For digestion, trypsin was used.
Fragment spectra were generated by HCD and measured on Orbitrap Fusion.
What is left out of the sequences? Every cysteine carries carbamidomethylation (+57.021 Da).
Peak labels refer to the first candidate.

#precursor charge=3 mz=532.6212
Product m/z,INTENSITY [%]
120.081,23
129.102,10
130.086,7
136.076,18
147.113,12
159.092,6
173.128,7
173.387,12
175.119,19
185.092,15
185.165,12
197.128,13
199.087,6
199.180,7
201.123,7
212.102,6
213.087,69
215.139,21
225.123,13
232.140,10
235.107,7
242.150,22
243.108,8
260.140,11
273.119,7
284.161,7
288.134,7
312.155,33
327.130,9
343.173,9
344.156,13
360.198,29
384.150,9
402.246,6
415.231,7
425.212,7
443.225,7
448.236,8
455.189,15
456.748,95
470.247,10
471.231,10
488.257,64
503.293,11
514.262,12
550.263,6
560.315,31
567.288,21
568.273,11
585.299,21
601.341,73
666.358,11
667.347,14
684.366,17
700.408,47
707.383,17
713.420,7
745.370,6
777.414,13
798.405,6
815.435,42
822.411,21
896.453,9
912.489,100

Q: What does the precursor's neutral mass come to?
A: The calculation (m/z − 1.00728) × 3 returns 1594.842 Da.

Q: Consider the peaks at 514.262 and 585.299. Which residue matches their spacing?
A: A gap of 71.037 fits alanine (A), residue mass 71.037.

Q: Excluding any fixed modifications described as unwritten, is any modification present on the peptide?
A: No, there is none to report.

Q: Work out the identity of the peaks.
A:
* 175.119 = y1
* 185.092 = internal PD-28
* 197.128 = internal VP
* 213.087 = internal PD
* 225.123 = b2-17
* 232.140 = y2
* 242.150 = b2
* 243.108 = internal NGA
* 273.119 = internal TNG
* 312.155 = internal VPD
* 343.173 = y3-17
* 344.156 = internal QTN
* 360.198 = y3
* 448.236 = y8-17^2+
* 456.748 = y8^2+
* 470.247 = y4-18
* 471.231 = y4-17
* 488.257 = y4
* 514.262 = b5
* 567.288 = b6-18
* 568.273 = b6-17
* 585.299 = b6
* 601.341 = y5
* 666.358 = b7-18
* 667.347 = b7-17
* 684.366 = b7
* 700.408 = y6
* 798.405 = y7-17
* 815.435 = y7
* 896.453 = b9
* 912.489 = y8

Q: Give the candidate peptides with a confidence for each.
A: {"LQTNGAVPDVLQQGR": "99%"}

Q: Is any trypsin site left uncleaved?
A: Missed cleavages: none.

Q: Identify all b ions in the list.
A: b2, b5, b6, b7 and b9.

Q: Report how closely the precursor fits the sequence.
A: With a calculated m/z of 532.6215, the error comes to -0.6 ppm.